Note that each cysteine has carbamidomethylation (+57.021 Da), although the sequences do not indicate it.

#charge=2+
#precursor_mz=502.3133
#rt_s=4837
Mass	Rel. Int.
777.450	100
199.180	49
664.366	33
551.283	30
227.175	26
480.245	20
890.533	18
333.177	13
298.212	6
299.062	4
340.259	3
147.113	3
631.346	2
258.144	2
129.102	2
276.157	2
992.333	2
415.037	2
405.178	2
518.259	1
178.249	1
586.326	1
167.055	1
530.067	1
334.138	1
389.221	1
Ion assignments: 777.450 = y7; 199.180 = a2; 664.366 = y6; 551.283 = y5; 227.175 = b2; 480.245 = y4; 890.533 = y8; 333.177 = y3; 298.212 = internal LLA; 340.259 = b3; 147.113 = y1; 258.144 = y2-H2O; 129.102 = y1-H2O; 276.157 = y2; 405.178 = internal AFGE; 334.138 = internal FGE; 389.221 = internal LAFG
Rank 1: IILLAFGEK (very high, 99%)
PTMs: none; Formula: C49H82N10O12; Precursor error: +0.7 ppm; Matched intensity: 95%; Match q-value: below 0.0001; Protein match: Glucosamine-6-phosphate deaminase (nagB, P65512); Position in protein: 194-202; Taxon: Staphylococcus aureus

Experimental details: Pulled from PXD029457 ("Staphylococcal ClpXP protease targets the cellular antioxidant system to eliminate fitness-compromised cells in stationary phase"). Species: Staphylococcus aureus. Protease used: trypsin. Data acquired on Orbitrap Fusion Lumos.